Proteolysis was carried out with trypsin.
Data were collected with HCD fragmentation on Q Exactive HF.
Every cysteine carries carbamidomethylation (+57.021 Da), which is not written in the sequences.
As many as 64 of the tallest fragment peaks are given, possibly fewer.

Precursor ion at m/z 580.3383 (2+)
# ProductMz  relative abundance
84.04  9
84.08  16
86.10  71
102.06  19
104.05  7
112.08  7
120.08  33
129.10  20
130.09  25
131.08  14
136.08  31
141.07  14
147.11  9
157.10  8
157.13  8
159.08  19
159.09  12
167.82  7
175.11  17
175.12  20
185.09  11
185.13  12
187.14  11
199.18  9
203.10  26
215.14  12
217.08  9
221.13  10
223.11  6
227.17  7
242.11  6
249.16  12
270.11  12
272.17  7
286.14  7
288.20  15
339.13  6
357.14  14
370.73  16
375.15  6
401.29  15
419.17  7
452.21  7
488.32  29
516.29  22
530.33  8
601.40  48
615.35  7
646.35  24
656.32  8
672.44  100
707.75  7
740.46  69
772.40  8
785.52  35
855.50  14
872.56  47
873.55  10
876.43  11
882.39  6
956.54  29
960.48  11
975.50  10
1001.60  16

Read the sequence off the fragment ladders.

The precursor has m/z 580.3383 and charge 2+, which gives a neutral mass of 1158.662 Da.

y series, read from the C-terminus, beginning at water plus a proton (19.018):
y1 175.12: +156.10 = R
y2 288.20: +113.08 = L/I
y3 401.29: +113.09 = L/I
y4 488.32: +87.03 = S
y5 601.40: +113.08 = L/I
y6 672.44: +71.04 = A
y7 785.52: +113.08 = L/I
y8 872.56: +87.04 = S
y9 1001.60: +129.04 = E
From the last y ion to the whole peptide (MH+): 158.07 = a gap that may be A + S, or G + T (this step gives no order)

Starting from a proton (1.007), the b series reads from the N-terminus:
b2 159.08: +158.07 = a gap that may be A + S, or G + T (this step gives no order)
b4 375.15: +216.07 = a gap that may be D + T, or E + S (this step gives no order)

Putting the steps together: <gap 158.07>ESLALSLLR. This is not a full sequence. Mass does not tell L from I, so L stands for either.

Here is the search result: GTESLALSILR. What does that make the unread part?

GT accounts for the 158.07 gap (calc. 158.069).
The peptide's calculated mass is 1158.661 Da.

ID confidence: firm, 99%
Peak assignments: {"y6": 672.44, "immonium L/I": 86.10, "y5": 601.40, "y8": 872.56, "y7": 785.52, "y4": 488.32, "y1": 175.12, "b2": 159.08, "immonium E": 102.06, "y9": 1001.60, "y2": 288.20, "y3": 401.29, "b4-18": 357.14, "a2": 131.08, "b2-18": 141.07, "LA internal": 185.13, "b3-18": 270.11, "immonium E-18": 84.04, "IL-28 internal": 199.18, "ES internal": 217.08, "LA-28 internal": 157.13, "IL internal": 227.17, "b4": 375.15}